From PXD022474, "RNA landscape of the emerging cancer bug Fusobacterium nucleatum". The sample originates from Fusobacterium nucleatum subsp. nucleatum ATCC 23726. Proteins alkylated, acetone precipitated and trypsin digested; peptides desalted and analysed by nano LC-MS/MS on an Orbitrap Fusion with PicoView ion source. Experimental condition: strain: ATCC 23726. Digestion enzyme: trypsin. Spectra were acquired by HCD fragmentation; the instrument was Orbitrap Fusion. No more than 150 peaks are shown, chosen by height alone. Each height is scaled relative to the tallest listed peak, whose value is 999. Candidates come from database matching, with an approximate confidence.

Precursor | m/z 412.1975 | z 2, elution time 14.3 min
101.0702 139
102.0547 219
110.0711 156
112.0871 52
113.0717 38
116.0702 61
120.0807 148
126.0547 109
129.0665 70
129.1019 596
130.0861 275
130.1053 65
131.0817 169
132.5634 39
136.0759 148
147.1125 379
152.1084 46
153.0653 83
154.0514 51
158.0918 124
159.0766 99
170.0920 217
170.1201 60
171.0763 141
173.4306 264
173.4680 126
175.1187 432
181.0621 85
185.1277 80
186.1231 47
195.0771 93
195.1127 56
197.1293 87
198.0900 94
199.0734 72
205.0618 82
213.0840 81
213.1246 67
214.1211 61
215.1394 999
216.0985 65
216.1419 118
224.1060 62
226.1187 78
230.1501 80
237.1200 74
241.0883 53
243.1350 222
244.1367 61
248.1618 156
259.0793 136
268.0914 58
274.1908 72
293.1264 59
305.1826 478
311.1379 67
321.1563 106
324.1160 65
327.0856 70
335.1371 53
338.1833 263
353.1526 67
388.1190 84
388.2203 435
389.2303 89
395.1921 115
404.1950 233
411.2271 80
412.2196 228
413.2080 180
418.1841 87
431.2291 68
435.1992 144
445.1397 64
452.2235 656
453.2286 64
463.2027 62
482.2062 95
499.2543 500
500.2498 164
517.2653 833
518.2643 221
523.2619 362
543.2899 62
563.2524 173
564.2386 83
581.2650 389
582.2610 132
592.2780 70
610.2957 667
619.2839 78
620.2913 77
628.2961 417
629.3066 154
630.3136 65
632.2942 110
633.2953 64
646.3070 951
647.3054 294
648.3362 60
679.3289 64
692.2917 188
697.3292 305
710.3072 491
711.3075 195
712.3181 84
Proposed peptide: LEEM[Oxidation]GTK (99%)
Modified residues: oxidation on M4
Molecular formula: C33H58N8O14S
Calculated monoisotopic mass: 822.3793 Da
Mass error: +1.4 ppm
Share of listed intensity explained: 47%
Protein's organism: Fusobacterium nucleatum
Order not shown by the fragments: none
Fragment annotation: 102.0547 is immonium E | 129.1019 is y1-H2O+ | 130.0861 is y1-NH3+ | 130.1053 is y1-H2O+ isotope | 147.1125 is y1+ | 215.1394 is a2+ | 216.1419 is a2+ isotope | 230.1501 is y2-H2O+ | 243.1350 is b2+ | 244.1367 is b2+ isotope | 248.1618 is y2+ | 305.1826 is y3+ | 388.2203 is y4-CH4SO+ | 435.1992 is y4-NH3+ | 452.2235 is y4+ | 453.2286 is y4+ isotope | 517.2653 is y5-CH4SO+ | 518.2643 is y5-CH4SO+ isotope | 563.2524 is y5-H2O+ | 564.2386 is y5-NH3+ | 581.2650 is y5+ | 646.3070 is y6-CH4SO+ | 647.3054 is y6-CH4SO+ isotope | 692.2917 is y6-H2O+ | 710.3072 is y6+ | 711.3075 is y6+ isotope